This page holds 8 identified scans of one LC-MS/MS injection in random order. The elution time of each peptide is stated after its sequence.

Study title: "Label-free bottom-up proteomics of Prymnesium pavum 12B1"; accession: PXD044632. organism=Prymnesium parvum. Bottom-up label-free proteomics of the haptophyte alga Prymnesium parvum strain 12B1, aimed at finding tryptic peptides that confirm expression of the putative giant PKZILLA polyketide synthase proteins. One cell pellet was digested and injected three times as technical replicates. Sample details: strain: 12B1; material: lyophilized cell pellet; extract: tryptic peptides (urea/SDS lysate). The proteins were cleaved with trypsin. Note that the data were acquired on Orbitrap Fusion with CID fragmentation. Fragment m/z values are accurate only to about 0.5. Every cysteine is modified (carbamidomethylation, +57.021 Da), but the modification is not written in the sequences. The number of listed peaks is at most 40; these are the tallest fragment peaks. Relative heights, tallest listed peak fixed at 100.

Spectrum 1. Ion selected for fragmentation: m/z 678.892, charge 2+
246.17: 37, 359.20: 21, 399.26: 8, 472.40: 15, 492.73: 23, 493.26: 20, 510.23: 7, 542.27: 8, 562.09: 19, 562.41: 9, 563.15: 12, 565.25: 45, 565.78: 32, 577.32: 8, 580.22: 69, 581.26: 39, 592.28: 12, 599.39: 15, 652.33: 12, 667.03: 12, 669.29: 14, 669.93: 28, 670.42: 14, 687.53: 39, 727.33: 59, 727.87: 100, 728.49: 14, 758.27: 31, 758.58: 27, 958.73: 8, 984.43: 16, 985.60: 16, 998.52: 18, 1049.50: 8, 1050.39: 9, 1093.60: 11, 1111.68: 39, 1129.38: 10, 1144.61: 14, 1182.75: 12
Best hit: VLDASIASQLLAR, 99%
Fragment annotation:
246.17: 37 "y2", 359.20: 21 "y3", 399.26: 8 "b4", 472.40: 15 "y4", 492.73: 23 "none", 493.26: 20 "none", 510.23: 7 "none", 542.27: 8 "none", 562.09: 19 "none", 562.41: 9 "none", 563.15: 12 "none", 565.25: 45 "none", 565.78: 32 "none", 577.32: 8 "none", 580.22: 69 "none", 581.26: 39 "none", 592.28: 12 "none", 599.39: 15 "b6", 652.33: 12 "b7-H2O", 667.03: 12 "none", 669.29: 14 "none", 669.93: 28 "precursor-H2O^2", 670.42: 14 "none", 687.53: 39 "y6", 727.33: 59 "none", 727.87: 100 "none", 728.49: 14 "none", 758.27: 31 "y7", 758.58: 27 "none", 958.73: 8 "y9", 984.43: 16 "none", 985.60: 16 "none", 998.52: 18 "b10", 1049.50: 8 "none", 1050.39: 9 "none", 1093.60: 11 "b11-H2O", 1111.68: 39 "b11", 1129.38: 10 "none", 1144.61: 14 "y11", 1182.75: 12 "b12"
Recorded at 97.3 min

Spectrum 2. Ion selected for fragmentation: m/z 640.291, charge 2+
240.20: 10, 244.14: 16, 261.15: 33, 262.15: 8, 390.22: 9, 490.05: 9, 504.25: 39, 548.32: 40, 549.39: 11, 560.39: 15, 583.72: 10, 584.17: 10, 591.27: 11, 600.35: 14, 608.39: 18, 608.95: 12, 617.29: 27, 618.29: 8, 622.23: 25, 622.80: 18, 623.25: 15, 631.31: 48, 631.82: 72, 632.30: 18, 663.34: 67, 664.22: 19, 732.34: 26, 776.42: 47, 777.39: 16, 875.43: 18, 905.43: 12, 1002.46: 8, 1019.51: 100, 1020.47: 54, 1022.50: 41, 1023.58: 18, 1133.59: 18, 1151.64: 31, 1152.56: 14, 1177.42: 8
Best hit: LM[Oxidation]NEIDGTENK, 99%
Fragment annotation:
240.20: 10 "none", 244.14: 16 "y2-NH3 or b2-NH3", 261.15: 33 "y2 or b2", 262.15: 8 "none", 390.22: 9 "y3", 490.05: 9 "none", 504.25: 39 "b4", 548.32: 40 "y5", 549.39: 11 "y5 iso1", 560.39: 15 "none", 583.72: 10 "y10^2", 584.17: 10 "none", 591.27: 11 "none", 600.35: 14 "b5-NH3", 608.39: 18 "none", 608.95: 12 "none", 617.29: 27 "b5", 618.29: 8 "b5 iso1", 622.23: 25 "none", 622.80: 18 "none", 623.25: 15 "none", 631.31: 48 "precursor-H2O^2", 631.82: 72 "none", 632.30: 18 "none", 663.34: 67 "y6", 664.22: 19 "y6 iso1", 732.34: 26 "b6", 776.42: 47 "y7", 777.39: 16 "y7 iso1", 875.43: 18 "none", 905.43: 12 "y8", 1002.46: 8 "b9-NH3 or y9-NH3", 1019.51: 100 "y9", 1020.47: 54 "y9 iso1", 1022.50: 41 "none", 1023.58: 18 "none", 1133.59: 18 "b10", 1151.64: 31 "none", 1152.56: 14 "none", 1177.42: 8 "none"
Recorded at 42.0 min

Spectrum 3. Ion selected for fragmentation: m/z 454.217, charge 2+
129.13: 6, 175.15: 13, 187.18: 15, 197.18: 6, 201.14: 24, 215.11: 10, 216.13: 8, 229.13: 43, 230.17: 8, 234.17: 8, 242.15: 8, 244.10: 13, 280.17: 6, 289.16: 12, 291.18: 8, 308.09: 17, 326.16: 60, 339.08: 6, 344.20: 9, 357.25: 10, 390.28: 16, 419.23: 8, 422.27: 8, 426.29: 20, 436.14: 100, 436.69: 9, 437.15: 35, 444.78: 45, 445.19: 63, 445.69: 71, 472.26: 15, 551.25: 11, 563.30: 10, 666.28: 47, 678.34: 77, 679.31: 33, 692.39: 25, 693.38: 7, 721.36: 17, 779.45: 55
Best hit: KLDDTCR, 99%
Fragment annotation:
129.13: 6 "none", 175.15: 13 "y1", 187.18: 15 "none", 197.18: 6 "none", 201.14: 24 "none", 215.11: 10 "none", 216.13: 8 "none", 229.13: 43 "none", 230.17: 8 "none", 234.17: 8 "none", 242.15: 8 "b2", 244.10: 13 "none", 280.17: 6 "none", 289.16: 12 "none", 291.18: 8 "none", 308.09: 17 "none", 326.16: 60 "none", 339.08: 6 "b3-H2O", 344.20: 9 "none", 357.25: 10 "b3", 390.28: 16 "y6^2", 419.23: 8 "y3-NH3", 422.27: 8 "none", 426.29: 20 "none", 436.14: 100 "y3", 436.69: 9 "none", 437.15: 35 "none", 444.78: 45 "none", 445.19: 63 "precursor-H2O^2", 445.69: 71 "none", 472.26: 15 "b4", 551.25: 11 "y4", 563.30: 10 "none", 666.28: 47 "y5", 678.34: 77 "none", 679.31: 33 "none", 692.39: 25 "none", 693.38: 7 "none", 721.36: 17 "none", 779.45: 55 "y6"
Recorded at 3.7 min

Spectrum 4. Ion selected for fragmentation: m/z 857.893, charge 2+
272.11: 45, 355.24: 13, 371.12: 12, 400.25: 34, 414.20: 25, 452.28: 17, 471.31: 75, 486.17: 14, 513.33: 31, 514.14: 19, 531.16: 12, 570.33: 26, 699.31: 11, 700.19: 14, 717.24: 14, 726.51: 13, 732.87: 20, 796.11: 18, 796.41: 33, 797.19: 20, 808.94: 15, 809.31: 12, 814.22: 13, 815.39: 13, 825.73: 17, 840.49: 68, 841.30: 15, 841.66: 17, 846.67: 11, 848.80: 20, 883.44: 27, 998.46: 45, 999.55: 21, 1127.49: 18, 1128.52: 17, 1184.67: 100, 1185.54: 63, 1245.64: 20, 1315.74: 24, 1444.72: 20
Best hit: ETSNVGEDSPEVAQPR, 99%
Fragment annotation:
272.11: 45 "y2", 355.24: 13 "none", 371.12: 12 "none", 400.25: 34 "y3", 414.20: 25 "b4-H2O", 452.28: 17 "none", 471.31: 75 "y4", 486.17: 14 "none", 513.33: 31 "b5-H2O", 514.14: 19 "none", 531.16: 12 "b5", 570.33: 26 "y5", 699.31: 11 "y6 or b7-H2O", 700.19: 14 "b7-NH3", 717.24: 14 "b7", 726.51: 13 "none", 732.87: 20 "none", 796.11: 18 "none", 796.41: 33 "y7", 797.19: 20 "none", 808.94: 15 "none", 809.31: 12 "none", 814.22: 13 "b8-H2O", 815.39: 13 "none", 825.73: 17 "none", 840.49: 68 "none", 841.30: 15 "none", 841.66: 17 "none", 846.67: 11 "none", 848.80: 20 "precursor-H2O^2", 883.44: 27 "y8", 998.46: 45 "y9", 999.55: 21 "y9 iso1", 1127.49: 18 "y10", 1128.52: 17 "none", 1184.67: 100 "y11", 1185.54: 63 "y11 iso1", 1245.64: 20 "none", 1315.74: 24 "none", 1444.72: 20 "none"
Recorded at 40.0 min

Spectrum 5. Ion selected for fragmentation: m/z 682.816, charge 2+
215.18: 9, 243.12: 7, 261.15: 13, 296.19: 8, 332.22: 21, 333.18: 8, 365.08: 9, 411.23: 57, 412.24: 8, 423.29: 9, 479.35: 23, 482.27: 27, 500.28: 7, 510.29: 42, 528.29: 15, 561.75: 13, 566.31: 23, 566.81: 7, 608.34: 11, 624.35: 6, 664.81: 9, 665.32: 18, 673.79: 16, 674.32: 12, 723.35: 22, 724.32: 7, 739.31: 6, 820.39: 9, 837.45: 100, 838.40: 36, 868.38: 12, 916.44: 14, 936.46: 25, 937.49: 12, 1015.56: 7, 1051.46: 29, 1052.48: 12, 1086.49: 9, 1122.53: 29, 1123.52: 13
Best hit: ELADVNDEFANK, 99%
Fragment annotation:
215.18: 9 "a2", 243.12: 7 "none", 261.15: 13 "y2", 296.19: 8 "b3-H2O", 332.22: 21 "y3", 333.18: 8 "none", 365.08: 9 "none", 411.23: 57 "b4-H2O", 412.24: 8 "b4-H2O iso1", 423.29: 9 "none", 479.35: 23 "y4", 482.27: 27 "none", 500.28: 7 "a5", 510.29: 42 "b5-H2O", 528.29: 15 "b5", 561.75: 13 "y10^2", 566.31: 23 "none", 566.81: 7 "none", 608.34: 11 "y5", 624.35: 6 "b6-H2O", 664.81: 9 "none", 665.32: 18 "none", 673.79: 16 "precursor-H2O^2", 674.32: 12 "none", 723.35: 22 "y6", 724.32: 7 "y6 iso1", 739.31: 6 "b7-H2O", 820.39: 9 "y7-NH3", 837.45: 100 "y7", 838.40: 36 "y7 iso1", 868.38: 12 "b8-H2O", 916.44: 14 "none", 936.46: 25 "y8", 937.49: 12 "y8 iso1", 1015.56: 7 "b9-H2O", 1051.46: 29 "y9", 1052.48: 12 "y9 iso1", 1086.49: 9 "b10-H2O", 1122.53: 29 "y10", 1123.52: 13 "y10 iso1"
Recorded at 62.6 min

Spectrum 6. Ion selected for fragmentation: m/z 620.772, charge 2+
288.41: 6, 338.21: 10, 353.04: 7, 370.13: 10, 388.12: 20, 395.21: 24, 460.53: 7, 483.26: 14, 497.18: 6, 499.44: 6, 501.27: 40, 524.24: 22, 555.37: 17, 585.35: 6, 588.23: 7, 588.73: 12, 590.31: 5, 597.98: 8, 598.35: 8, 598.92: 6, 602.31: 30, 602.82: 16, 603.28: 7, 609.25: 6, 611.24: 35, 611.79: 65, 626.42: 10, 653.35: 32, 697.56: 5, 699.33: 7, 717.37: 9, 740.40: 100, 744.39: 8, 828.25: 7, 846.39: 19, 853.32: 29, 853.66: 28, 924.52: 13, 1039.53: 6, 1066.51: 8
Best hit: GGDSALSEEGYR, 99%
Fragment annotation:
288.41: 6 "none", 338.21: 10 "y2", 353.04: 7 "none", 370.13: 10 "b5-H2O", 388.12: 20 "b5", 395.21: 24 "y3", 460.53: 7 "none", 483.26: 14 "b6-H2O", 497.18: 6 "none", 499.44: 6 "none", 501.27: 40 "b6", 524.24: 22 "y4", 555.37: 17 "none", 585.35: 6 "none", 588.23: 7 "b7", 588.73: 12 "none", 590.31: 5 "none", 597.98: 8 "none", 598.35: 8 "none", 598.92: 6 "none", 602.31: 30 "none", 602.82: 16 "none", 603.28: 7 "none", 609.25: 6 "none", 611.24: 35 "none", 611.79: 65 "precursor-H2O^2", 626.42: 10 "none", 653.35: 32 "y5", 697.56: 5 "none", 699.33: 7 "b8-H2O", 717.37: 9 "b8", 740.40: 100 "y6", 744.39: 8 "none", 828.25: 7 "b9-H2O", 846.39: 19 "b9", 853.32: 29 "y7", 853.66: 28 "none", 924.52: 13 "y8", 1039.53: 6 "none", 1066.51: 8 "b11"
Recorded at 40.9 min

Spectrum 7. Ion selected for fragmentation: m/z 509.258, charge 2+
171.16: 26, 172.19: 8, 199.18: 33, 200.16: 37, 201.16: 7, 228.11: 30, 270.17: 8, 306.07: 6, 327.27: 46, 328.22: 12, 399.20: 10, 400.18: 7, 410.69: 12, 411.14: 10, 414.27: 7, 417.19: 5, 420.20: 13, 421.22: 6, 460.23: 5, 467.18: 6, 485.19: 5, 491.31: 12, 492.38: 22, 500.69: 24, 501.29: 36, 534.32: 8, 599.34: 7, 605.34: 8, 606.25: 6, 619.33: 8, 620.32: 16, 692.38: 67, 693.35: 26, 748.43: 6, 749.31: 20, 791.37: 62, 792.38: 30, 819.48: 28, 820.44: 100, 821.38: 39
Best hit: VVAEQANMR, 99%
Fragment annotation:
171.16: 26 "a2", 172.19: 8 "none", 199.18: 33 "b2", 200.16: 37 "none", 201.16: 7 "none", 228.11: 30 "none", 270.17: 8 "b3", 306.07: 6 "y2", 327.27: 46 "none", 328.22: 12 "none", 399.20: 10 "b4", 400.18: 7 "none", 410.69: 12 "y7^2", 411.14: 10 "none", 414.27: 7 "none", 417.19: 5 "none", 420.20: 13 "y3", 421.22: 6 "none", 460.23: 5 "none", 467.18: 6 "none", 485.19: 5 "none", 491.31: 12 "y4", 492.38: 22 "none", 500.69: 24 "none", 501.29: 36 "none", 534.32: 8 "none", 599.34: 7 "none", 605.34: 8 "none", 606.25: 6 "none", 619.33: 8 "y5", 620.32: 16 "none", 692.38: 67 "none", 693.35: 26 "none", 748.43: 6 "y6", 749.31: 20 "none", 791.37: 62 "none", 792.38: 30 "none", 819.48: 28 "y7", 820.44: 100 "none", 821.38: 39 "none"
Recorded at 22.1 min

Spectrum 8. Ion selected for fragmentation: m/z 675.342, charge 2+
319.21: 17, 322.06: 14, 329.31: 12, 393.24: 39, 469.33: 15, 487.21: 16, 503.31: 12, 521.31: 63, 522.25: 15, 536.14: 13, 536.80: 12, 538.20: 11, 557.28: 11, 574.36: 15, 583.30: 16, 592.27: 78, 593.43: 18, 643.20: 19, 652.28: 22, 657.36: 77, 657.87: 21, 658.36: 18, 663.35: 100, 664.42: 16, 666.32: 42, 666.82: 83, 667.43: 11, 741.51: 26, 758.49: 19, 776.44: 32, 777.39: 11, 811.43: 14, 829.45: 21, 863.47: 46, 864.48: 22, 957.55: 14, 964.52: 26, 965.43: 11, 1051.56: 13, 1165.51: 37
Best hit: LANSTSIAAQAM[Oxidation]R, 99%
Fragment annotation:
319.21: 17 "none", 322.06: 14 "y2", 329.31: 12 "none", 393.24: 39 "y3", 469.33: 15 "b5-H2O", 487.21: 16 "b5", 503.31: 12 "y4-H2O", 521.31: 63 "y4", 522.25: 15 "y4 iso1", 536.14: 13 "none", 536.80: 12 "none", 538.20: 11 "none", 557.28: 11 "b6-NH3", 574.36: 15 "b6 or y5-H2O", 583.30: 16 "y11^2", 592.27: 78 "y5", 593.43: 18 "y5 iso1", 643.20: 19 "none", 652.28: 22 "none", 657.36: 77 "none", 657.87: 21 "none", 658.36: 18 "none", 663.35: 100 "y6", 664.42: 16 "y6 iso1", 666.32: 42 "none", 666.82: 83 "precursor-H2O^2", 667.43: 11 "none", 741.51: 26 "none", 758.49: 19 "b8", 776.44: 32 "y7", 777.39: 11 "y7 iso1", 811.43: 14 "b9-H2O", 829.45: 21 "b9", 863.47: 46 "y8", 864.48: 22 "y8 iso1", 957.55: 14 "b10", 964.52: 26 "y9", 965.43: 11 "y9 iso1", 1051.56: 13 "y10", 1165.51: 37 "y11"
Recorded at 39.4 min